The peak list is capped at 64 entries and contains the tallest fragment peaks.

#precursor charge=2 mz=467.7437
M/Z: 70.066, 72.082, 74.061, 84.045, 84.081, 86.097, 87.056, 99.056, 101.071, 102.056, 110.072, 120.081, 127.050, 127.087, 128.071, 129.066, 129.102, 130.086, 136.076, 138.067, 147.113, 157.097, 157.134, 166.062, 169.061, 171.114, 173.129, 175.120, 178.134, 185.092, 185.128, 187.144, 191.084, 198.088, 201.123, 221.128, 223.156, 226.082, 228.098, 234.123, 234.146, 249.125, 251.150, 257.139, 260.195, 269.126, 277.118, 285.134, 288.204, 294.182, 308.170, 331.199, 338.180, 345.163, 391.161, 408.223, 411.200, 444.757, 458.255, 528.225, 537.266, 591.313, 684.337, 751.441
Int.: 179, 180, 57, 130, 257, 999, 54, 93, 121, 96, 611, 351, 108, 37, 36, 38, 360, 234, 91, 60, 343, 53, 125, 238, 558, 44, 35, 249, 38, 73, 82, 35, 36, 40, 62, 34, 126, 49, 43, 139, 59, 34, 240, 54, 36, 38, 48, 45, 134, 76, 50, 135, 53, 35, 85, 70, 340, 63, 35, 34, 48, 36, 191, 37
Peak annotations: 147.11 y1, 294.18 y2, 408.22 y3, 537.27 y4, 684.34 y5, 411.20 y6++, 251.15 b2, 129.10 y1-H2O, 130.09 y1-NH3, 223.16 a2, 249.13 FE-CO internal, 257.14 HF-CO internal, 277.12 FE internal, 285.13 HF internal, 391.16 FEN internal, 84.05 E-H2O immonium, 84.08 K-NH3 immonium, 86.10 L/I immonium, 87.06 N immonium, 102.06 E immonium, 110.07 H immonium, 120.08 F immonium
Assignment: IHFENFK
Chance of being right: 0.99
Mods: none
Chemical formula: C45H63N11O11
Precursor error: +2.1 ppm
Bond coverage: 6 of 6
Protein: Galectin (lec-11, Q94215)
Protein positions: 138-144
Species: Caenorhabditis elegans
Order taken from the database: none

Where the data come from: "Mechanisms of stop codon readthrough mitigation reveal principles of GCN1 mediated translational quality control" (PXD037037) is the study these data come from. Organisms in this study: Caenorhabditis elegans and Homo sapiens. Proteolysis was carried out with trypsin. The mass spectrometer used was Q Exactive HF, with HCD as the fragmentation method.